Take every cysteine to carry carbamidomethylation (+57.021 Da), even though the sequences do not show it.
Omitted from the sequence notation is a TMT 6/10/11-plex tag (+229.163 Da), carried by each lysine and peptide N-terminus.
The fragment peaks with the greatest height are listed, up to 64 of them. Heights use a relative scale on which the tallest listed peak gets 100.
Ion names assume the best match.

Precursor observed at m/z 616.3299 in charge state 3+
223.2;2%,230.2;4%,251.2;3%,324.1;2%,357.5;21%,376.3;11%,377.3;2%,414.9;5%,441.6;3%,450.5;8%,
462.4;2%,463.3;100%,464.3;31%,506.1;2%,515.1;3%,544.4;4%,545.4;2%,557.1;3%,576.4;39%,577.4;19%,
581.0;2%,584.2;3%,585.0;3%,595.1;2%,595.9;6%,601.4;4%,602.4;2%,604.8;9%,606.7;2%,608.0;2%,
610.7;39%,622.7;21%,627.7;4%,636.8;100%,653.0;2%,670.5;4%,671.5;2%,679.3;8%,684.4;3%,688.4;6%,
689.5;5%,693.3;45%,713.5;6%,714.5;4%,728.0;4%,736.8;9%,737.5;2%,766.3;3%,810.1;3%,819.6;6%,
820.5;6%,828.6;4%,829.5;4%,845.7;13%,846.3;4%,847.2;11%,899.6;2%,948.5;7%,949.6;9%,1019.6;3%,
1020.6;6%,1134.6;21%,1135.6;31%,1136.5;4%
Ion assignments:
376.3: y1
463.3: y2
576.4: y3
713.5: y4
357.5: y4²⁺
828.6: y5
899.6: y6
450.5: y6²⁺
737.5: y12²⁺
544.4: b4
601.4: b5
688.4: b6
819.6: b7
948.5: b8
1019.6: b9
1134.6: b10
636.8: b11²⁺
693.3: b12²⁺
736.8: b13²⁺
670.5: b6-H2O
610.7: prec-H2O³⁺
377.3: y1 M+1
464.3: y2 M+1
545.4: b4 M+1
577.4: y3 M+1
602.4: b5 M+1
Top hit: SGGIGSMEADHISK
Estimated confidence: 0.99
Mods: only the fixed ones
Precursor error: +1.0 ppm
Share of listed intensity explained: 70%
Bond coverage: 11 of 13
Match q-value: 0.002
Precursor neutral mass: 1845.968 Da
Residues the ladder does not order: S1-G2, G3-I4

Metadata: Organism(s): Homo sapiens. Experimental condition: run type: fraction series; strain: Jurkat; material: cells; health: T-cell acute lymphoblastic leukemia cell line; time: 4 hours; tmt channels: vehicle (DMSO) x3, ALV1 1 µM, ALV2 1 µM; fraction: 11. The peptides result from digestion with trypsin. Instrument and fragmentation method: Orbitrap Fusion Lumos, CID. Low-resolution MS/MS; allow 0.5 m/z on fragment masses.